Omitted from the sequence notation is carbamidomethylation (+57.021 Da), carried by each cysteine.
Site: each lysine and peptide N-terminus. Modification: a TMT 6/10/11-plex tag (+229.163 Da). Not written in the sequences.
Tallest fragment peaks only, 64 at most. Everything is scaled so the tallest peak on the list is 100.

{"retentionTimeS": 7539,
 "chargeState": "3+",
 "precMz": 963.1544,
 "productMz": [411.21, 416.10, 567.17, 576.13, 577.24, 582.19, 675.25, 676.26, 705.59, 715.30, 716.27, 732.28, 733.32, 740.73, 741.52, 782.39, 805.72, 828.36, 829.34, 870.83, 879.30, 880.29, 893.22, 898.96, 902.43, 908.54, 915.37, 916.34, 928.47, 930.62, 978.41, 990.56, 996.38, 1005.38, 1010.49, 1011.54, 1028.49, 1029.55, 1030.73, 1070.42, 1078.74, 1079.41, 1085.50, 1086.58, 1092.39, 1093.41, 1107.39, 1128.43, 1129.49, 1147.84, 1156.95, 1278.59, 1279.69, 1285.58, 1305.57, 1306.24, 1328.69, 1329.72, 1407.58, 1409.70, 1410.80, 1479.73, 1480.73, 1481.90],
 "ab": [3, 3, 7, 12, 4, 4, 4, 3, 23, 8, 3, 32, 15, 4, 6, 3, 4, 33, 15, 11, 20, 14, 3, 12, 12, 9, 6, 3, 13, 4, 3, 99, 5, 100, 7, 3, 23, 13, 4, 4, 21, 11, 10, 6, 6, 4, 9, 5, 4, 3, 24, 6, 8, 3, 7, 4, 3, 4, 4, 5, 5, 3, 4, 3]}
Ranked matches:
* EEQVISLGPQVAEGENVFGVCHIF (confidence 0.99)
Mods: only the fixed ones
Formula: C126[13C]4H200N31[15N]O40S
Monoisotopic mass: 2886.4425 Da
Precursor error: -0.4 ppm
Share of listed intensity explained: 65%
Species: Mus musculus
Neutral mass: 2886.441 Da
Specificity: one end was not made by the enzyme
Stretches of unproven order: E1-V4, P9-V11, G14-E15, H22-F24
Peaks accounted for: y3 at 416.10 | y4 at 576.13 | y4 M+1 at 577.24 | y5 at 675.25 | b11++ at 705.59 | b4 at 715.30 | b4 M+1 at 716.27 | y6 at 732.28 | y6 M+1 at 733.32 | b12++ at 740.73 | b5 at 828.36 | b5 M+1 at 829.34 | y7 at 879.30 | y7 M+1 at 880.29 | b15++ at 898.96 | b6 at 915.37 | b6 M+1 at 916.34 | y8 at 978.41 | b17++ at 1005.38 | b7-H2O at 1010.49 | b7 at 1028.49 | b7 M+1 at 1029.55 | b18++ at 1078.74 | b8 at 1085.50 | b8 M+1 at 1086.58 | y9 at 1092.39 | y9 M+1 at 1093.41 | b19++ at 1107.39 | b20++ at 1156.95 | y11 at 1278.59 | y12 at 1407.58 | b11 at 1409.70 | b11 M+1 at 1410.80 | b12 at 1480.73 | b12 M+1 at 1481.90

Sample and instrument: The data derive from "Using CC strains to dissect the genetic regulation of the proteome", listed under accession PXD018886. This sample is of Mus musculus origin. Sample conditions: material: liver; strain: Collaborative Cross inbred strains (mixed); mixed: 10 Collaborative Cross mice of both sexes plus pooled reference channel. The proteins underwent trypsin digestion. Instrument: Orbitrap Fusion Lumos; fragmentation: CID. Fragment masses are of low resolution, good to about 0.5 m/z.